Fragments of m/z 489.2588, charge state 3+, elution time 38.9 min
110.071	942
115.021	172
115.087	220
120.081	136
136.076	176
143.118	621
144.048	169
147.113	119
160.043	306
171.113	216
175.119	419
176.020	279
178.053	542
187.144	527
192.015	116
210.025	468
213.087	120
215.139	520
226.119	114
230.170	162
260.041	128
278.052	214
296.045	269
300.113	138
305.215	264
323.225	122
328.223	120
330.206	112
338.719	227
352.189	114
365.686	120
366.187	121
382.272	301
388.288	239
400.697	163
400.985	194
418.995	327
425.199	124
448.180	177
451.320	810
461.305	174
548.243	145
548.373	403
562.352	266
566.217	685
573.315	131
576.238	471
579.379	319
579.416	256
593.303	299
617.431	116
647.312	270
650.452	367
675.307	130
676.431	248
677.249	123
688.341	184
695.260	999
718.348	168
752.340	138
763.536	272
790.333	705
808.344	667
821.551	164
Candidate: C[+57.0215]RMQVDPQK[+304.2071] - 99%
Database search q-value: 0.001 | Source protein: Solute carrier family 25 member 3 (Slc25a3, Q8VEM8) | Position in protein: 86-94
Matched peaks: 300.113 is b2-NH3+ | 305.215 is tag ion | 330.206 is y3-NH3++ | 338.719 is y3++ | 448.180 is b3+ | 451.320 is y1+ | 548.243 is a4+ | 562.352 is y2-NH3+ | 576.238 is b4+ | 579.379 is y2+ | 647.312 is a5+ | 675.307 is b5+ | 676.431 is y3+ | 790.333 is b6+

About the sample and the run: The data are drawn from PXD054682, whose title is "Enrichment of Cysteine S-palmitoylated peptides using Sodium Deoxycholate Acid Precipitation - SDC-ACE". Species listed for the study: Acyrthosiphon pisum and Mus musculus. Carbonate membrane enrichment, NEM blocking of free cysteines, Lys-C/trypsin digestion, TMTpro labelling, SDC acid precipitation, DTT de-palmitoylation and iodoacetamide alkylation, high-pH RP fractionation into 20 fractions; nanoLC C18, Orbitrap Exploris 480, HCD. Conditions of this sample: material: tissue membrane protein fraction (pooled TMT mix of six tissues); tmt channels: kidney, heart, brain, liver, brown adipose tissue, white adipose tissue (2 replicates each), tissue mixture; extract: SDC-ACE enriched de-palmitoylated peptides; method: TMTpro labelling, high pH RP fractionation, Orbitrap Exploris 480, HCD; fraction: high pH fraction 05. Proteins were proteolysed with trypsin. Precursor fragmentation: HCD.